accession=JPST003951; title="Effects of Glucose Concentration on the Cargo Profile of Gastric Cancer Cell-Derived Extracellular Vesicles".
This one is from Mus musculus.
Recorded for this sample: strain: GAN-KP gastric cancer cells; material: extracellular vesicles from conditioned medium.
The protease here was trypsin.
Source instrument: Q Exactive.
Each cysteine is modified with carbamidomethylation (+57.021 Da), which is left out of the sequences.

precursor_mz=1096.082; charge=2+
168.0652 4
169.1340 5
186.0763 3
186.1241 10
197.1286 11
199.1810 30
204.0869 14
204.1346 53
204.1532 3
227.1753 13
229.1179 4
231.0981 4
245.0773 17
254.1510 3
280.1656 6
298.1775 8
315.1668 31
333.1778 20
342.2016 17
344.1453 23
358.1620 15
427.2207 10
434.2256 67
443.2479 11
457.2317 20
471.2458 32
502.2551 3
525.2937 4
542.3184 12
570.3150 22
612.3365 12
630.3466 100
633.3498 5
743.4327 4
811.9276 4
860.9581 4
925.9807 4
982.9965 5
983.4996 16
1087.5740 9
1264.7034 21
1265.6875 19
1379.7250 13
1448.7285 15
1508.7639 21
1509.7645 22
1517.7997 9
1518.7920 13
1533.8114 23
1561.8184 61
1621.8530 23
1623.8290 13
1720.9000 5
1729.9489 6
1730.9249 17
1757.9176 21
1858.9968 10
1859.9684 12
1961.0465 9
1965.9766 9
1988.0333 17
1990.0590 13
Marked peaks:
  169.1340 int(PV-CO)
  186.1241 y2-H2O
  197.1286 int(PV)
  199.1810 a2
  204.1346 y2
  227.1753 b2
  229.1179 int(ID)
  231.0981 int(TE)
  245.0773 int(DE)
  280.1656 int(PVT-H2O)
  298.1775 int(PVT)
  315.1668 y3-H2O
  333.1778 y3
  342.2016 b3
  344.1453 int(DEV)
  358.1620 int(IDE)
  427.2207 int(PVTE)
  434.2256 y4
  443.2479 a4
  457.2317 int(IDEV)
  471.2458 b4
  542.3184 a5
  570.3150 b5
  612.3365 y6-H2O
  630.3466 y6
  743.4327 y7
  860.9581 y15²⁺
  982.9965 y17²⁺
  1087.5740 precursor-NH3²⁺
  1264.7034 y11
  1379.7250 y12
  1448.7285 b12
  1508.7639 y13
  1509.7645 y13 iso1
  1533.8114 a13
  1561.8184 b13
  1621.8530 y14
  1720.9000 y15
  1729.9489 a15
  1757.9176 b15
  1858.9968 b16
  1988.0333 b17
Assignment: LIDEVIEDTRYTLPVTEGK, 99%
Mods: none
Elemental formula: C97H159N23O34
Theoretical neutral mass: 2190.1420 Da
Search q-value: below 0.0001
Source protein: Myoferlin (Myof, Q69ZN7)
Protein positions: 681-699
Residues whose order the peaks leave open: T9-T12, P14-V15, G18-K19